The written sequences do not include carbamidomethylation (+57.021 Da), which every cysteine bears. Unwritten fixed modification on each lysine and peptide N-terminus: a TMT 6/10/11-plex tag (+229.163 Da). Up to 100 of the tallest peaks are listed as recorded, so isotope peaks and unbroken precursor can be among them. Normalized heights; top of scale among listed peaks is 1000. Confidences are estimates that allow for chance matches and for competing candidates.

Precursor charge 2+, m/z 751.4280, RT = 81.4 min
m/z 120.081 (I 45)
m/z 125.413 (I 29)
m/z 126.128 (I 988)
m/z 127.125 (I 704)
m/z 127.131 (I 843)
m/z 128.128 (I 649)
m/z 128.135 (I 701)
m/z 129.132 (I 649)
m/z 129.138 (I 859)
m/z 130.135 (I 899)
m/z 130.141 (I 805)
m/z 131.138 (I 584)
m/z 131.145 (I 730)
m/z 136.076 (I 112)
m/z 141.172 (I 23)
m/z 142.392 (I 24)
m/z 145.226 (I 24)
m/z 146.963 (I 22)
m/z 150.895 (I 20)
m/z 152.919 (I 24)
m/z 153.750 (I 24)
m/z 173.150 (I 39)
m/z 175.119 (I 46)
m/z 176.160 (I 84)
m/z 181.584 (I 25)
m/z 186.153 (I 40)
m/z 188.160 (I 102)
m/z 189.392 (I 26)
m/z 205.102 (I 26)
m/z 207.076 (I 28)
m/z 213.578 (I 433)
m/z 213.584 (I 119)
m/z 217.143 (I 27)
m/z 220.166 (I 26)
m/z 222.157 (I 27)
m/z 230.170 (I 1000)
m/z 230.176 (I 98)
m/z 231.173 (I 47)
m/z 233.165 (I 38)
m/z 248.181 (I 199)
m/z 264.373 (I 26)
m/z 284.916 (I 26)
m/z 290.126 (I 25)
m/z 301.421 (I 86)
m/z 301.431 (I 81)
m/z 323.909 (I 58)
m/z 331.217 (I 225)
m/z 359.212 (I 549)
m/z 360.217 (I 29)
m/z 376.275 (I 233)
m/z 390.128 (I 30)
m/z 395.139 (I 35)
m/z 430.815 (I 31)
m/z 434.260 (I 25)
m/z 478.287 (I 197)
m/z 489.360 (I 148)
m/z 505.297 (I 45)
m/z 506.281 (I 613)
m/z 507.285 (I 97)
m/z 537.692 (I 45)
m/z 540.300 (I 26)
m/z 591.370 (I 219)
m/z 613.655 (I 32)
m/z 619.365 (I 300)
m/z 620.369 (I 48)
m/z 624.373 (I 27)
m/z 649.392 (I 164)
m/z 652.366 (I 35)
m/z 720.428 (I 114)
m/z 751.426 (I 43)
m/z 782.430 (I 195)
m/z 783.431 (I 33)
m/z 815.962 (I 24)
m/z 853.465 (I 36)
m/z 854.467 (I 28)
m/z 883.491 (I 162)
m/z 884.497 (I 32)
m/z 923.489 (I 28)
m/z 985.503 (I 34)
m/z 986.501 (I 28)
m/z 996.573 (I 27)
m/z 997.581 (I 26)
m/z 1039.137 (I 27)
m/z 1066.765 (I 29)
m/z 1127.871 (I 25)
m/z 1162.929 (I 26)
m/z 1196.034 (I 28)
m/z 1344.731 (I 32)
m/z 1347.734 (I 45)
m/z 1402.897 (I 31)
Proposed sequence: EFIYACLK - almost certain, 99%
Mods: only the fixed ones
Elemental formula: C65[13C]8H114N12[15N]2O17S
Theoretical neutral mass: 1500.8416 Da
Precursor error: -0.1 ppm
Share of listed intensity explained: 84%
Bonds covered: 7 of 7
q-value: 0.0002
From protein: Exocyst complex component 6B (Exoc6b, A6H5Z3)
Precursor neutral mass: 1500.841 Da
Stretches of unproven order: none
Peak annotations: 120.081 -> imm F, 126.128 -> reporter ion, 127.125 -> reporter ion, 127.131 -> reporter ion, 128.128 -> reporter ion, 128.135 -> reporter ion, 129.132 -> reporter ion, 129.138 -> reporter ion, 130.135 -> reporter ion, 130.141 -> reporter ion, 131.138 -> reporter ion, 131.145 -> reporter ion, 136.076 -> imm Y, 230.170 -> intact tag, 231.173 -> intact tag M+1, 331.217 -> a1, 359.212 -> b1, 360.217 -> b1 M+1, 376.275 -> y1, 395.139 -> internal-YAC, 478.287 -> a2, 489.360 -> y2, 506.281 -> b2, 507.285 -> b2 M+1, 591.370 -> a3, 619.365 -> b3, 620.369 -> b3 M+1, 649.392 -> y3, 720.428 -> y4, 751.426 -> precursor^2, 782.430 -> b4, 783.431 -> b4 M+1, 853.465 -> b5, 854.467 -> b5 M+1, 883.491 -> y5, 884.497 -> y5 M+1, 996.573 -> y6, 997.581 -> y6 M+1

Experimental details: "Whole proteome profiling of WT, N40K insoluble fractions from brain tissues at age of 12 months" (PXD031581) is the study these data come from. Species sampled: Mus musculus. Sample details: run type: fraction series; material: hippocampus; time: 12 months of age; extract: RIPA-insoluble fraction (8 M urea, 2% SDS); tmt mix: wild type and N40K transgenic; fraction: 25. The digest was prepared with trypsin. Acquisition details: instrument Q Exactive HF, fragmentation HCD.